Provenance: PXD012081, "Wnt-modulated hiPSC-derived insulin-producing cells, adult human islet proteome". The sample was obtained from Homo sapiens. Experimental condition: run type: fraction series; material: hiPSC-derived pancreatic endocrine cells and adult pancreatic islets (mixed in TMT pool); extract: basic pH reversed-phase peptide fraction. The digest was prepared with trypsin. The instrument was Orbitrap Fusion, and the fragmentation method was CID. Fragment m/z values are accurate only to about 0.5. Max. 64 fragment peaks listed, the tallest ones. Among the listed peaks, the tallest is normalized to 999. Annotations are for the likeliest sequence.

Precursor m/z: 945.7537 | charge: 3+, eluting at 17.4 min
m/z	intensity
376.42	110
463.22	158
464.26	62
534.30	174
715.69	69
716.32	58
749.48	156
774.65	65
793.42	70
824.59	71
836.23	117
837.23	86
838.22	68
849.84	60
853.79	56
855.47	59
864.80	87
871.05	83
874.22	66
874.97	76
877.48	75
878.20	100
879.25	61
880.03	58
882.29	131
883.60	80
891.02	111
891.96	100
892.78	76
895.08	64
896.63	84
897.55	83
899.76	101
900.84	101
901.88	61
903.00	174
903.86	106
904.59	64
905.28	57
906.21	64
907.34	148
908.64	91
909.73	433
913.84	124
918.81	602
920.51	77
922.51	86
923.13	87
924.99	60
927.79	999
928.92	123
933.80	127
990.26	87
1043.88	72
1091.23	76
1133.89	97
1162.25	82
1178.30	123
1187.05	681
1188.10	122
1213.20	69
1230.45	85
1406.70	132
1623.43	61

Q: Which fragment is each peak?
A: 376.42 = y1; 463.22 = y2; 464.26 = y2 isotope; 534.30 = y3; 715.69 = y11++; 749.48 = y5; 774.65 = b5; 836.23 = y6; 990.26 = b7; 1043.88 = b17++; 1187.05 = b20++; 1230.45 = b21++; 1406.70 = b11

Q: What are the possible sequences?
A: {"[+229.1629]-SQNSQESTADESEDDM[+15.9949]SSQASK[+229.1629]": 0.99}

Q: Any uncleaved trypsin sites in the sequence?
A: None present.

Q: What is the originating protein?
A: Fanconi anemia group D2 protein (FANCD2, Q9BXW9), residues 1401 to 1422.

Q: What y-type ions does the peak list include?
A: y1, y2, y3, y5, y6 and y11.